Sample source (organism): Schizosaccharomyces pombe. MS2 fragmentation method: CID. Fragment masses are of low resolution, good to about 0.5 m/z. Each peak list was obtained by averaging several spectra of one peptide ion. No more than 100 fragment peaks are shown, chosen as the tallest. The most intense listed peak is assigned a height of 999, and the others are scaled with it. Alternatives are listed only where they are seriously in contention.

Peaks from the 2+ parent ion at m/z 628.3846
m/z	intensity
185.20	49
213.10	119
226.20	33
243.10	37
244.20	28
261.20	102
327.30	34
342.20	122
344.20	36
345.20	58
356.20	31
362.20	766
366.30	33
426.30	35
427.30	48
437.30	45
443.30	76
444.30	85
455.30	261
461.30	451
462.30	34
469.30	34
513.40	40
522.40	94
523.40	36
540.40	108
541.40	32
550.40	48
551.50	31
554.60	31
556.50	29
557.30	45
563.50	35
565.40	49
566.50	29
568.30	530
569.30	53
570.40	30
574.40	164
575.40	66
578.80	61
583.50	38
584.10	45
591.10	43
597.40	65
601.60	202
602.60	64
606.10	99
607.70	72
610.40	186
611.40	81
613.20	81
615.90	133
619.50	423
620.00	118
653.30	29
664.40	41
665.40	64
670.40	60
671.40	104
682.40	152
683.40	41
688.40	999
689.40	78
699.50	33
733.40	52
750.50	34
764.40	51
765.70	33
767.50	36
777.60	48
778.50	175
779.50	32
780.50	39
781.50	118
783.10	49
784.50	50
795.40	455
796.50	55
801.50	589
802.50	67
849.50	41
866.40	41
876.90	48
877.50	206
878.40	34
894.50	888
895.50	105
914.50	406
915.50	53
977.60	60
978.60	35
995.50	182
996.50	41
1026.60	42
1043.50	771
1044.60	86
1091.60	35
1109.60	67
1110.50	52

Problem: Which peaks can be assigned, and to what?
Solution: y2+ +NK 261.20; y3+ +T 362.20; y4+ +V 461.30; y5+ +I 574.40; y6+ +N 688.40; y7+ +I 801.50; y8+ +L 914.50; y9+ +E 1043.50; y9++ 522.40; b2+ +VL 213.10; b3+ +E 342.20; b4+ +L 455.30; b5+ +I 568.30; b6+ +N 682.40; b7+ +I 795.40; b8+ +V 894.50; b9+ +T 995.50; b10+ +N 1109.60; y2-H2O+ 243.10; y3-H2O+ 344.20; y4-H2O+ 443.30; y4-NH3+ 444.30; y5-NH3+ 557.30; y6-H2O+ 670.40; y6-NH3+ 671.40; y9-NH3+ 1026.60; b4-H2O+ 437.30; b5-H2O+ 550.40; b6-H2O+ 664.40; b6-NH3+ 665.40; b7-NH3+ 778.50; b8-NH3+ 877.50; b9-H2O+ 977.60; b10-H2O+ 1091.60; a2+ 185.20; a4+ 427.30; a5+ 540.40; a7+ 767.50; prec-H2O++ 619.50; y4+ M+1 462.30; b5+ M+1 569.30; y5+ M+1 575.40; b6+ M+1 683.40; y6+ M+1 689.40; b7-NH3+ M+1 779.50; b7+ M+1 796.50; y7+ M+1 802.50; b8-NH3+ M+1 878.40; b8+ M+1 895.50; y8+ M+1 915.50; b9+ M+1 996.50; y9+ M+1 1044.60; b10+ M+1 1110.50

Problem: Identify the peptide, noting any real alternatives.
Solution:
1. VLELINIVTNK (prob. 0.99)

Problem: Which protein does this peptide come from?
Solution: Probable serine hydroxymethyltransferase, cytosolic (SPAC24C9.12c, O13972), residues 361 to 371.